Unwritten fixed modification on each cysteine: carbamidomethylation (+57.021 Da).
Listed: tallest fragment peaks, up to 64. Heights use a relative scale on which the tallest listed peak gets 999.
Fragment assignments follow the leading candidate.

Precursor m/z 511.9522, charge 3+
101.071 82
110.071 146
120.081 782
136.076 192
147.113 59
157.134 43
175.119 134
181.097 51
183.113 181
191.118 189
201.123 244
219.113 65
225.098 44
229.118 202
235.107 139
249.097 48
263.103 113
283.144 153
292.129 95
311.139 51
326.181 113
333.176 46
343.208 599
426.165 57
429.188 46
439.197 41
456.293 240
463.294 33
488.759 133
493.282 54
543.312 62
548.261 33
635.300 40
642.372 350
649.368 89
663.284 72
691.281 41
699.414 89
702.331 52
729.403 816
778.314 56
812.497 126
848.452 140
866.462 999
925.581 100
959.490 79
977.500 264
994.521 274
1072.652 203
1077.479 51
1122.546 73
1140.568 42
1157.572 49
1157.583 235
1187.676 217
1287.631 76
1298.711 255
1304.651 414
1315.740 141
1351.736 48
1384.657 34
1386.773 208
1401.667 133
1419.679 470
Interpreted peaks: 147.113 -> y(1) +K, 333.176 -> y(3) +GE, 543.312 -> y(5) +PI, 699.414 -> y(6) +R, 812.497 -> y(7) +I, 925.581 -> y(8) +L, 463.294 -> y(8)^2, 1072.652 -> y(9) +F, 1187.676 -> y(10) +D, 1315.740 -> y(11) +Q, 1386.773 -> y(12) +A, 219.113 -> b(2) +FA, 1298.711 -> y(11)-NH3, 649.368 -> y(11)-H2O^2, 191.118 -> a(2), 101.071 -> Q immonium, 120.081 -> F immonium
Sequence: FAQDFLIRPIGEK
Confidence in the match: near certain, 99%
Formula: C72H112N18O19 | Theoretical neutral mass: 1532.8351 Da | Precursor error: -0.2 ppm | Bond coverage: 10 of 12 | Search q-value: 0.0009
Probable co-eluting peptide: LDFYQHSWLPAR (3+), giving 175.119 -> y(1), 229.118 -> b(2), 343.208 -> y(3), 456.293 -> y(4), 642.372 -> y(5), 729.403 -> y(6), 866.462 -> y(7), 994.521 -> y(8), 1077.479 -> b(8), 1157.583 -> y(9), 1304.651 -> y(10), 1419.679 -> y(11)

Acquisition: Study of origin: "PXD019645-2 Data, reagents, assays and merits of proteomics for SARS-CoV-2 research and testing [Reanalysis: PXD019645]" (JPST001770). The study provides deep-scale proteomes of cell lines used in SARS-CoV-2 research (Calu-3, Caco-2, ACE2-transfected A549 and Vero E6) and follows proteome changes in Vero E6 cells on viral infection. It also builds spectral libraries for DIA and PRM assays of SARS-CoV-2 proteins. Cleavage enzyme: trypsin. Instrument: Orbitrap Fusion Lumos.